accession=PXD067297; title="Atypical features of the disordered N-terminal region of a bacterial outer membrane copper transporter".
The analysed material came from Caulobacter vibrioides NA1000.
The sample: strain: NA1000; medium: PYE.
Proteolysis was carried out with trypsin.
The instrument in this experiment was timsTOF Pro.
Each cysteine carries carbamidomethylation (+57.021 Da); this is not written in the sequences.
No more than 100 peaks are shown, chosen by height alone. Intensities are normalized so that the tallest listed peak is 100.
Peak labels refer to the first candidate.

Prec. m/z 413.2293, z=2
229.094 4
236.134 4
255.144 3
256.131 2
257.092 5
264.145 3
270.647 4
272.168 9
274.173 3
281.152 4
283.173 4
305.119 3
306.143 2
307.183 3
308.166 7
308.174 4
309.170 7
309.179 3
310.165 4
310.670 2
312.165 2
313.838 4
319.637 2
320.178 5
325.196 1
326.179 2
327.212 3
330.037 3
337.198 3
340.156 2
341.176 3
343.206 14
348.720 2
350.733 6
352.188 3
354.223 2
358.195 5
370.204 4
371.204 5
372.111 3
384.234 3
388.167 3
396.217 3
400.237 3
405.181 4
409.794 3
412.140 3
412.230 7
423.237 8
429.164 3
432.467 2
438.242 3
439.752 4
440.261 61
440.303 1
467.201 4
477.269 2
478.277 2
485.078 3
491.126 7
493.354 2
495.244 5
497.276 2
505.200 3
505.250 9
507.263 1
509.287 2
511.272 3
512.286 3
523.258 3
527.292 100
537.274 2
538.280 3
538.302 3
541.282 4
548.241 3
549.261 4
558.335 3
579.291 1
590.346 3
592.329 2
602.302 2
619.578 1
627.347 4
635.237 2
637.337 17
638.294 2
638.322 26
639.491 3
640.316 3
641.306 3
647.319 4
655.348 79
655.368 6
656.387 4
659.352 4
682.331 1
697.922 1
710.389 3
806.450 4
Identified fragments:
ion	m/z
y2 +RP	272.168
y3 +A	343.206
y4 +P	440.261
y5 +S	527.292
y5++	264.145
y6 +Q	655.348
b7	710.389
y2-NH3	255.144
y3-H2O	325.196
y3-NH3	326.179
y4-NH3	423.237
y5-H2O	509.287
y6-H2O	637.337
y6-NH3	638.322
b6-NH3	537.274
SPAR internal	412.230
Sequence: GLQSPARP, probability 99%
Mods: none
Precursor error: -7.7 ppm
Intensity explained: 55%
Backbone bonds with an ion: 6 of 7
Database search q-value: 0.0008
Source protein: Glutathione S-transferase (CCNA_01376, A0A0H3C976)
Neutral mass: 824.444 Da
Order not shown by the fragments: G1-L2